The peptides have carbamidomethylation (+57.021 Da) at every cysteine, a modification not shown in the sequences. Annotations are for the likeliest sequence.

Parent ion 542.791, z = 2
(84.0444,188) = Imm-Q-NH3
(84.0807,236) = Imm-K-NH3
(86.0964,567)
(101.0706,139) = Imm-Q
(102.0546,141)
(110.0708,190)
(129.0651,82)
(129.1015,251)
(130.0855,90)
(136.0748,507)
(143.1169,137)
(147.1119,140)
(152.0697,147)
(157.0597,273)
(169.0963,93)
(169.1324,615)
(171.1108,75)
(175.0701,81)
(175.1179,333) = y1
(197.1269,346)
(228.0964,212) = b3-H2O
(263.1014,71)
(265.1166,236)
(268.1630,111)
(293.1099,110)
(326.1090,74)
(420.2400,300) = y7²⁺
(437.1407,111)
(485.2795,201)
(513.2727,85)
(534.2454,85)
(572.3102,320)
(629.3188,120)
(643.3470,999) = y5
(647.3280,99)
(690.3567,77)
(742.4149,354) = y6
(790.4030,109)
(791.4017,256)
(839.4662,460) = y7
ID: STGPVPKDQR
ID confidence: medium
Also possible: STPGVPKDQR - very low
Two adjacent residues could be the other way round.
Observed mass: 1083.567 Da

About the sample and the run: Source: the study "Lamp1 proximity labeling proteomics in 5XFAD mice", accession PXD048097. Source organism: Mus musculus. Conditions of this sample: treatment: proximity labeling with Lamp1 bait. Peptides were generated by digestion with trypsin. Which instrument and fragmentation? Q Exactive and HCD.